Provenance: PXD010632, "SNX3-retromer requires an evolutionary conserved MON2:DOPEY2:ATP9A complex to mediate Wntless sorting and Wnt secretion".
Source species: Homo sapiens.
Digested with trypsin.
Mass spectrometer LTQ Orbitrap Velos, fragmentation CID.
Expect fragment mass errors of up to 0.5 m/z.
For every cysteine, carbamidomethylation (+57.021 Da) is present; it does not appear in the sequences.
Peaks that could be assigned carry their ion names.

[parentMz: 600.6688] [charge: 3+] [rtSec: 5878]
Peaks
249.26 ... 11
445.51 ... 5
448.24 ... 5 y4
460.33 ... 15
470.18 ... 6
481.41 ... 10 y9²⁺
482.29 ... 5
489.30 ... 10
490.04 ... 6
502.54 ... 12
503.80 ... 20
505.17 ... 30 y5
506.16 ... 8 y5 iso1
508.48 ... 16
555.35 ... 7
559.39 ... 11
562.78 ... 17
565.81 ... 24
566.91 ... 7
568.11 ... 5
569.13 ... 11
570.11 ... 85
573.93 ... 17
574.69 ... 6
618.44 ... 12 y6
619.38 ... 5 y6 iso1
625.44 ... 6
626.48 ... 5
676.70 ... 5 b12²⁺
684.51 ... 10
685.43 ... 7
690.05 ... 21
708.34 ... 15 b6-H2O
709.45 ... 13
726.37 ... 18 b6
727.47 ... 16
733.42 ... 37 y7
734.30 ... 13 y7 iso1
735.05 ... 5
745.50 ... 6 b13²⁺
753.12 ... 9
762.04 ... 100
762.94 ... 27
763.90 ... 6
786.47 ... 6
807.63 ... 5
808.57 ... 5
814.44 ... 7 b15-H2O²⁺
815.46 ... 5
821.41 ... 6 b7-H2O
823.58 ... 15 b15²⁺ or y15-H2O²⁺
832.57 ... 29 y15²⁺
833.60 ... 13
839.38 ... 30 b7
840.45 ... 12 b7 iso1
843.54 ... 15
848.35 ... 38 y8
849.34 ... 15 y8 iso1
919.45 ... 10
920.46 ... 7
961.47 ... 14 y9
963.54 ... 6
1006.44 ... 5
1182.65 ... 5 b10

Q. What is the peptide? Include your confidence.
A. K(+8.01)PIDYTILDDIGHGVK(+8.01)
Assignment confidence: confident
Runners-up: none

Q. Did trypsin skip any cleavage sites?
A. None present.